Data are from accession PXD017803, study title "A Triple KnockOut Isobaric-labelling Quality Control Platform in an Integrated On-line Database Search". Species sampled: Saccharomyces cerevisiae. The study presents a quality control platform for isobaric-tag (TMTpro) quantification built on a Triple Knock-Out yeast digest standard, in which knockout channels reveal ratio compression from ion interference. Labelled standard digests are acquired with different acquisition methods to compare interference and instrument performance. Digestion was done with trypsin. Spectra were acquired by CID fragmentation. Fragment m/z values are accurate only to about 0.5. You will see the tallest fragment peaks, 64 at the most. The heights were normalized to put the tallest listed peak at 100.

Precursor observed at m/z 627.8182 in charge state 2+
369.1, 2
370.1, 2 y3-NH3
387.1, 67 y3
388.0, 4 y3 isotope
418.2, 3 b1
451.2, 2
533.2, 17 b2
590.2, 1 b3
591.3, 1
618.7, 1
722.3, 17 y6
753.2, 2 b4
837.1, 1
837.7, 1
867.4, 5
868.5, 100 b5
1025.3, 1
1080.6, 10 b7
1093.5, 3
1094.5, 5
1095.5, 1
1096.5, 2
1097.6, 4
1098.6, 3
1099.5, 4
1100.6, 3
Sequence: (itraq8)-LDGYDPDR (0.99)
PTMs: an iTRAQ 8-plex tag on the N-terminus
Calculated monoisotopic mass: 1253.6195 Da
Explained intensity: 85%
Bonds covered: 6 of 7
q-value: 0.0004
Source protein: Serine--tRNA ligase, cytoplasmic (SES1, P07284)
Protein positions: 161-168
Protein's organism: Saccharomyces cerevisiae